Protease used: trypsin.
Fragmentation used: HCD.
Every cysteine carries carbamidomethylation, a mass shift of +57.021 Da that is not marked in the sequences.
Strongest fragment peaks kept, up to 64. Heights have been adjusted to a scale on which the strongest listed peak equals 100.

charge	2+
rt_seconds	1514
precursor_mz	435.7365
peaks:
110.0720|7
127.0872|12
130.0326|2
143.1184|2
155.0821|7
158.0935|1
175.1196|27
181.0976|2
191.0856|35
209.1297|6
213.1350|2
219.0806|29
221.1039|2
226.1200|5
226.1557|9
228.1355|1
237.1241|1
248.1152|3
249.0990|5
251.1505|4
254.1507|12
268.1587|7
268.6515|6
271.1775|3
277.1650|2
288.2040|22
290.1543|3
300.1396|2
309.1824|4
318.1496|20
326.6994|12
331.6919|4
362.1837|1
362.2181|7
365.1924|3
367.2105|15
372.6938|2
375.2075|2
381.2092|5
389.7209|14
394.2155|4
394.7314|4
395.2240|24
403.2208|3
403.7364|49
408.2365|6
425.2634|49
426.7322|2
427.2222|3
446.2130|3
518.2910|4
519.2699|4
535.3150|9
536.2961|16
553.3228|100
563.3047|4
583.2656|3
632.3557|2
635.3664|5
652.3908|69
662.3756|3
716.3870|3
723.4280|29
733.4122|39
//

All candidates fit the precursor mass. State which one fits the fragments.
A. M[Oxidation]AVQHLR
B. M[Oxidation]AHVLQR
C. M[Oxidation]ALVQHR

M[Oxidation]AVQHLR (A).

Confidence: confident, 99%
Labelled peaks:
175.1196: y1
288.2040: y2
425.2634: y3
553.3228: y4
277.1650: y4^2+
652.3908: y5
326.6994: y5^2+
723.4280: y6
362.2181: y6^2+
219.0806: b2
318.1496: b3
446.2130: b4
583.2656: b5
158.0935: y1-NH3
271.1775: y2-NH3
408.2365: y3-NH3
535.3150: y4-H2O
536.2961: y4-NH3
268.6515: y4-NH3^2+
635.3664: y5-NH3
155.0821: b2-CH4SO
254.1507: b3-CH4SO
300.1396: b3-H2O
519.2699: b5-CH4SO
632.3557: b6-CH4SO
191.0856: a2
290.1543: a3
403.7364: precursor-CH4SO^2+
426.7322: precursor-H2O^2+
427.2222: precursor-NH3^2+
228.1355: internal VQ
251.1505: internal HL
365.1924: internal VQH
110.0720: imm(H)